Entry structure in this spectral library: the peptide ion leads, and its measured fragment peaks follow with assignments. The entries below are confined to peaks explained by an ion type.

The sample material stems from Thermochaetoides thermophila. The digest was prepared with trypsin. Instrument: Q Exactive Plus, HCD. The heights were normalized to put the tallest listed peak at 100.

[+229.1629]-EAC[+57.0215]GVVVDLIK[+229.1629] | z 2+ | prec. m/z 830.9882
230.17 ... 83.7 (whole tag)
331.22 ... 17.9 (a1)
359.21 ... 53.4 (b1)
376.27 ... 92.3 (y1)
402.25 ... 8.7 (a2)
430.25 ... 29.2 (b2)
489.36 ... 27.8 (y2)
562.28 ... 9.3 (a3)
590.28 ... 27.6 (b3)
602.44 ... 81.3 (y3)
647.30 ... 26.8 (b4)
717.47 ... 38.7 (y4)
718.37 ... 28.7 (a5)
746.37 ... 60.5 (b5)
816.54 ... 35.7 (y5)
821.98 ... 17.2 (precursor-H2O++)
845.44 ... 58.5 (b6)
915.61 ... 40.1 (y6)
944.50 ... 31.7 (b7)
1014.68 ... 6.0 (y7)
1059.53 ... 100.0 (b8)
1071.70 ... 19.0 (y8)
1172.62 ... 36.9 (b9)
1231.72 ... 15.7 (y9)
1285.70 ... 26.6 (b10)
1302.76 ... 23.9 (y10)
Conf.: 0.99

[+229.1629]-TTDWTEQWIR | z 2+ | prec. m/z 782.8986
158.09 ... 5.7 (y1-NH3)
159.09 ... 35.9 (imm(W))
175.12 ... 49.0 (y1)
230.17 ... 54.1 (whole tag)
271.18 ... 10.2 (y2-NH3)
288.20 ... 6.7 (y2)
303.22 ... 11.7 (a1)
331.22 ... 20.7 (b1)
432.26 ... 8.2 (b2)
457.26 ... 8.0 (y3-NH3)
474.28 ... 6.3 (y3)
547.29 ... 90.9 (b3)
602.34 ... 30.9 (y4)
731.38 ... 5.9 (y5)
733.37 ... 20.2 (b4)
773.90 ... 27.0 (precursor-H2O++)
816.41 ... 7.0 (b5-H2O)
832.43 ... 12.5 (y6)
834.42 ... 23.8 (b5)
935.47 ... 7.1 (a6)
945.44 ... 6.3 (b6-H2O)
963.46 ... 38.6 (b6)
1018.51 ... 100.0 (y7)
1063.52 ... 8.3 (a7)
1091.52 ... 57.2 (b7)
1133.53 ... 15.5 (y8)
1234.58 ... 27.7 (y9)
1249.60 ... 6.6 (a8)
1277.60 ... 18.2 (b8)
Conf.: 0.99

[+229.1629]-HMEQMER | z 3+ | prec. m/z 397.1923
104.05 ... 24.1 (imm(M))
110.07 ... 29.9 (imm(H))
112.09 ... 3.0 (imm(R-NH3))
158.09 ... 5.5 (y1-NH3)
175.12 ... 27.1 (y1)
184.12 ... 14.4 (b1++)
230.17 ... 48.8 (whole tag)
233.09 ... 5.4 (int(ME-CO))
240.10 ... 3.4 (int(EQ-H2O))
258.11 ... 2.3 (int(EQ))
261.09 ... 4.5 (int(ME))
286.15 ... 2.8 (y2-H2O)
287.13 ... 5.4 (y2-NH3)
304.16 ... 11.3 (y2)
314.16 ... 3.2 (b3++)
339.23 ... 23.9 (a1)
367.23 ... 100.0 (b1)
378.19 ... 2.5 (b4++)
418.17 ... 3.6 (y3-NH3)
435.20 ... 21.2 (y3)
470.27 ... 3.6 (a2)
498.27 ... 15.5 (b2)
545.25 ... 5.4 (y4-H2O)
546.23 ... 22.9 (y4-NH3)
563.26 ... 22.0 (y4)
599.32 ... 3.6 (a3)
627.31 ... 11.9 (b3)
674.29 ... 8.9 (y5-H2O)
692.30 ... 18.2 (y5)
755.37 ... 2.3 (b4)
823.34 ... 3.7 (y6)
Conf.: 0.99

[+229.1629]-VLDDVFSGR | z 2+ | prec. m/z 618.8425
112.09 ... 6.7 (imm(R-NH3))
120.08 ... 23.8 (imm(F))
158.09 ... 12.5 (y1-NH3)
175.12 ... 26.1 (y1)
215.11 ... 11.3 (y2-NH3)
230.17 ... 52.5 (whole tag)
232.14 ... 6.1 (y2)
301.24 ... 22.0 (a1)
302.14 ... 14.1 (y3-NH3)
319.17 ... 6.2 (y3)
329.24 ... 34.3 (b1)
442.32 ... 11.6 (b2)
449.21 ... 6.3 (y4-NH3)
466.24 ... 7.2 (y4)
557.35 ... 37.6 (b3)
565.31 ... 91.6 (y5)
609.84 ... 16.4 (precursor-H2O++)
662.32 ... 3.0 (y6-H2O)
663.31 ... 4.0 (y6-NH3)
672.38 ... 100.0 (b4)
680.34 ... 56.0 (y6)
743.45 ... 5.6 (a5)
771.44 ... 52.6 (b5)
795.36 ... 16.0 (y7)
890.52 ... 5.2 (a6)
908.45 ... 50.8 (y8)
918.51 ... 25.5 (b6)
987.54 ... 4.1 (b7-H2O)
1005.54 ... 11.0 (b7)
1044.55 ... 4.1 (b8-H2O)
Conf.: 0.99

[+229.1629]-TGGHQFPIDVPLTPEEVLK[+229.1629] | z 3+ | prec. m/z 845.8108
120.08 ... 8.2 (imm(F))
183.15 ... 15.7 (int(PI-CO))
199.11 ... 6.4 (int(TP))
211.14 ... 17.6 (int(PI))
227.10 ... 7.4 (int(PE))
230.17 ... 25.7 (whole tag)
312.19 ... 11.3 (int(PLT))
326.17 ... 29.0 (int(PID))
355.69 ... 42.5 (b5++)
356.14 ... 7.1 (int(PEE))
376.27 ... 35.2 (y1)
425.24 ... 7.4 (int(PIDV))
429.23 ... 46.2 (b6++)
455.21 ... 5.9 (int(PEEV))
472.28 ... 7.6 (y6++)
473.24 ... 9.8 (int(FPID))
489.36 ... 30.2 (y2)
522.81 ... 5.1 (y7++)
534.30 ... 8.0 (b8++)
582.32 ... 24.9 (b4)
588.43 ... 17.9 (y3)
591.81 ... 82.2 (b9++)
641.34 ... 23.3 (b10++)
689.87 ... 8.7 (b11++)
710.38 ... 38.3 (b5)
717.47 ... 16.6 (y4)
829.45 ... 11.7 (a6)
857.45 ... 60.9 (b6)
943.56 ... 100.0 (y6)
1044.61 ... 17.3 (y7)
1157.70 ... 9.2 (y8)
1182.61 ... 38.4 (b9)
1254.75 ... 53.3 (y9)
1281.68 ... 14.3 (b10)
Conf.: 0.99

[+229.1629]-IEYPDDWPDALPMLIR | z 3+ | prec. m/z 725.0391
104.05 ... 14.5 (imm(M))
136.07 ... 5.2 (imm(Y))
159.09 ... 61.6 (imm(W))
175.12 ... 8.3 (y1)
213.09 ... 17.2 (int(PD))
230.17 ... 20.5 (whole tag)
284.12 ... 27.3 (int(PDA))
315.26 ... 6.2 (a1)
328.11 ... 11.4 (int(PDD))
343.25 ... 19.1 (b1)
397.21 ... 4.5 (int(PDAL))
472.30 ... 26.6 (b2)
607.36 ... 5.8 (a3)
612.35 ... 6.3 (y5-NH3)
629.38 ... 63.8 (y5)
635.36 ... 37.3 (b3)
742.46 ... 10.2 (y6)
813.50 ... 28.2 (y7)
847.44 ... 14.1 (b5)
928.53 ... 26.6 (y8)
962.46 ... 100.0 (b6)
1025.58 ... 66.5 (y9)
1120.54 ... 5.6 (a7)
1148.54 ... 24.9 (b7)
Conf.: 0.90